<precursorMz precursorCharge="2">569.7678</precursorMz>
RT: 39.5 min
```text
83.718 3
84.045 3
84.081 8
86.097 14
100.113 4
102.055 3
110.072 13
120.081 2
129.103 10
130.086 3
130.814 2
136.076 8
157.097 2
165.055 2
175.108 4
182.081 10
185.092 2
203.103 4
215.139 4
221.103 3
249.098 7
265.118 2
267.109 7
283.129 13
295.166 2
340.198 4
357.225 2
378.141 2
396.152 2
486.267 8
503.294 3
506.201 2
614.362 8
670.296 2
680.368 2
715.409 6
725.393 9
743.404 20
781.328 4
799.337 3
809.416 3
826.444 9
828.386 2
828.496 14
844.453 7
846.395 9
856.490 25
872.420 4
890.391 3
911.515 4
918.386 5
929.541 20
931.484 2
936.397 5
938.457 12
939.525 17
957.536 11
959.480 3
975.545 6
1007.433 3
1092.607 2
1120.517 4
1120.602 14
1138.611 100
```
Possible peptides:
* EHEQFQHAI [99%]
Formula: C50H71N15O16
Matched intensity: 17%
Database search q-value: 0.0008
Species: Homo sapiens
Observed mass: 1137.521 Da
Order taken from the database: E1-H2, Q4-Q6
Peak identities: 86.097 [L/I immonium], 110.072 [H immonium], 249.098 [b(2)-H2O], 267.109 [b(2)], 918.386 [b(7)-H2O], 936.397 [b(7)], 872.420 [y(7)], 340.198 [y(3)], 781.328 [b(6)-H2O], 799.337 [b(6)], 84.045 [E-H2O immonium], 1007.433 [b(8)], 102.055 [a(1)], 120.081 [F immonium], 506.201 [b(4)-H2O], 378.141 [b(3)-H2O], 396.152 [b(3)]

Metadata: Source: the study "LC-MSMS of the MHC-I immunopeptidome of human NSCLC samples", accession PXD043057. The sample material stems from Homo sapiens. The sample: material: lung tumor tissue; clinical group: non-small cell lung carcinoma; extract: MHC class I immunoprecipitation (W6/32), eluted peptides. Protease treatment was omitted before the peptides were measured. Acquisition was done on orbitrap.